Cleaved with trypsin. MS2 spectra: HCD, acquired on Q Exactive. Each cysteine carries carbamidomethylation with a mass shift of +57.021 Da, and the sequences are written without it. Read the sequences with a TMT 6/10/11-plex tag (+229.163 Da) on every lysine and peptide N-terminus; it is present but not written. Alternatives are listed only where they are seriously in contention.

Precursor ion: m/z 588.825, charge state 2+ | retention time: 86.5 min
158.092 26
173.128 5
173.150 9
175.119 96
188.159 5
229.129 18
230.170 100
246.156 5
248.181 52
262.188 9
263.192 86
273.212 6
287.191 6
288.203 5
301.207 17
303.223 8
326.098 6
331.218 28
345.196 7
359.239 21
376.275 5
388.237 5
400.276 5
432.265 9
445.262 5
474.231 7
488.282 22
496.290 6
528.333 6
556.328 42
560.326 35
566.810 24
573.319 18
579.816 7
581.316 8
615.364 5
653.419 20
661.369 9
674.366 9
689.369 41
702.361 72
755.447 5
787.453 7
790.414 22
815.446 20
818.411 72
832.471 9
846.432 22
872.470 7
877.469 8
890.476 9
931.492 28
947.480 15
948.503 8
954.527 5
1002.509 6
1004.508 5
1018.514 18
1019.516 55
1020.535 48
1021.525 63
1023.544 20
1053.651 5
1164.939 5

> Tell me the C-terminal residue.
Arginine, symbol R.

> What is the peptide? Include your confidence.
TTQEQ[+0.9840]LAR (firm)

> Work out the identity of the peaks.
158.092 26 y1-NH3
173.128 5 unassigned
173.150 9 unassigned
175.119 96 y1
188.159 5 unassigned
229.129 18 y2-NH3
230.170 100 cleaved tag
246.156 5 y2
248.181 52 unassigned
262.188 9 unassigned
263.192 86 unassigned
273.212 6 unassigned
287.191 6 unassigned
288.203 5 unassigned
301.207 17 unassigned
303.223 8 a1
326.098 6 unassigned
331.218 28 b1
345.196 7 unassigned
359.239 21 y3
376.275 5 unassigned
388.237 5 unassigned
400.276 5 unassigned
432.265 9 b2
445.262 5 unassigned
474.231 7 unassigned
488.282 22 y4
496.290 6 unassigned
528.333 6 unassigned
556.328 42 unassigned
560.326 35 b3
566.810 24 unassigned
573.319 18 unassigned
579.816 7 parent-H2O^2+
581.316 8 unassigned
615.364 5 unassigned
653.419 20 unassigned
661.369 9 a4
674.366 9 unassigned
689.369 41 b4
702.361 72 unassigned
755.447 5 unassigned
787.453 7 unassigned
790.414 22 a5
815.446 20 unassigned
818.411 72 b5
832.471 9 unassigned
846.432 22 y7
872.470 7 unassigned
877.469 8 unassigned
890.476 9 unassigned
931.492 28 b6
947.480 15 unassigned
948.503 8 unassigned
954.527 5 unassigned
1002.509 6 unassigned
1004.508 5 unassigned
1018.514 18 unassigned
1019.516 55 unassigned
1020.535 48 unassigned
1021.525 63 unassigned
1023.544 20 unassigned
1053.651 5 unassigned
1164.939 5 unassigned

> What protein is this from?
Ribosome-binding protein 1 (RRBP1, Q9P2E9), residues 1376 to 1383.